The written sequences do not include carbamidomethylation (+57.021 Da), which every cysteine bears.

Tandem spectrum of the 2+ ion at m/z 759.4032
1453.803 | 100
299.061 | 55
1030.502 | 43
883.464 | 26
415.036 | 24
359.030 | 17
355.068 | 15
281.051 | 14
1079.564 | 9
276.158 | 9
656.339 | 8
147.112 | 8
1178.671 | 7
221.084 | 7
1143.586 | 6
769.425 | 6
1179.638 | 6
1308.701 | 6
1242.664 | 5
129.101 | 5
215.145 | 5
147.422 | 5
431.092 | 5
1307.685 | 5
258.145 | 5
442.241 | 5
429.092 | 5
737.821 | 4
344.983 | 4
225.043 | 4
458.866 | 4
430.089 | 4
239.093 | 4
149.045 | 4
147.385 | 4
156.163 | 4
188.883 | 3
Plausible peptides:
  RLQEELNM(ox)LVEK | confident
Theoretical neutral mass: 1516.7919 Da; Precursor error: -0.1 ppm; Intensity explained: 28%; Cleavages seen: 7 of 11; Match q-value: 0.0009; Stretches of unproven order: R1-E5
Marked peaks: y1-H2O 129.10, y1 147.11, y2-H2O 258.15, y2 276.16, b7^2+ 442.24, b5 656.34, b6 769.43, b7 883.46, b8 1030.50, b9 1143.59, b10 1242.66

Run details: The study's record names Spodoptera frugiperda and Trichoplusia ni. Experimental condition: strain: High Five; material: cells; extract: tryptic peptides, high pH reversed-phase prefractionated; method: MaxQuant Andromeda peak list, HCD FTMS. Digestion was done with trypsin. Multiply charged fragments may be listed at their singly charged m/z, since the data were charge-deconvoluted.